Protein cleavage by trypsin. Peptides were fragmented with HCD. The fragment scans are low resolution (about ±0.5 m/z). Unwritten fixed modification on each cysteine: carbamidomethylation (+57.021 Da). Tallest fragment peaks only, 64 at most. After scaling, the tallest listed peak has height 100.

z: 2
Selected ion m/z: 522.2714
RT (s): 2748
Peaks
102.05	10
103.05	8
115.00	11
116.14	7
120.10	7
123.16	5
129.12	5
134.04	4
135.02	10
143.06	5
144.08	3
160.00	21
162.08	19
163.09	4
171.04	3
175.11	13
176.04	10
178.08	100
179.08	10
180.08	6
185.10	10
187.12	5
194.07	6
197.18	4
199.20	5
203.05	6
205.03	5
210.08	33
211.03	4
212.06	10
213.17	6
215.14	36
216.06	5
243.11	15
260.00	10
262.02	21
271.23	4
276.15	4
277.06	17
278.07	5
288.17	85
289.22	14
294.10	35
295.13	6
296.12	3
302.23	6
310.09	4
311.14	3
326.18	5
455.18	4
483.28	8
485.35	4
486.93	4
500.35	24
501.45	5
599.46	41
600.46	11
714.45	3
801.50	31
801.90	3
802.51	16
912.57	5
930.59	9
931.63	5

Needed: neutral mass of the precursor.
1042.528 Da, from (m/z − 1.00728) × 2.

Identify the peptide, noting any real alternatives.
- LESDVPDLR, probability 99%

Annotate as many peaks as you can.
175.11 → y1
215.14 → a2
243.11 → b2
271.23 → y2-NH3
288.17 → y2
302.23 → a3
483.28 → y4-NH3
500.35 → y4
501.45 → y4 13C
599.46 → y5
600.46 → y5 13C
714.45 → y6
801.50 → y7
912.57 → y8-H2O
930.59 → y8
931.63 → y8 13C

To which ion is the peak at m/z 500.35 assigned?
m/z 500.35 is due to y4, that is, the last 4 residues (PDLR), charge 1+.